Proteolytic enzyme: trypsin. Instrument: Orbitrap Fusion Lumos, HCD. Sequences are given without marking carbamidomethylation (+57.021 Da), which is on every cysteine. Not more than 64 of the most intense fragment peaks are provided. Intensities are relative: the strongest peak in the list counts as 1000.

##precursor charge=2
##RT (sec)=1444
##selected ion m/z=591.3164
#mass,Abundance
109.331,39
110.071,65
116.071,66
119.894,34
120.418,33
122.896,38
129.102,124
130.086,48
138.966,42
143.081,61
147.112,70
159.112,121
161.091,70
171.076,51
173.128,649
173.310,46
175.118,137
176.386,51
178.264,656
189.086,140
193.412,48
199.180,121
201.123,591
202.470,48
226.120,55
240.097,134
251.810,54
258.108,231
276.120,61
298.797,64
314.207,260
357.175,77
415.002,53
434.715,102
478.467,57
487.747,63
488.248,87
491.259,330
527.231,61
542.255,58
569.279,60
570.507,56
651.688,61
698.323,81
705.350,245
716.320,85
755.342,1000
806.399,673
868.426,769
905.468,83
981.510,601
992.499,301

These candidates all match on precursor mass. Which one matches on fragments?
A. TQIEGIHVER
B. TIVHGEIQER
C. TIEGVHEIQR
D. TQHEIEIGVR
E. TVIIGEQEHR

E = TVIIGEQEHR.

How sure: 99%
Matched peaks: 175.12 = y(1) +R, 569.28 = y(4) +QEH, 698.32 = y(5) +E, 755.34 = y(6) +G, 868.43 = y(7) +I, 434.72 = y(7)²⁺, 981.51 = y(8) +I, 491.26 = y(8)²⁺, 201.12 = b(2) +TV, 314.21 = b(3) +I, 173.13 = a(2), 240.10 = EQ-H2O internal, 258.11 = EQ internal, 110.07 = immonium H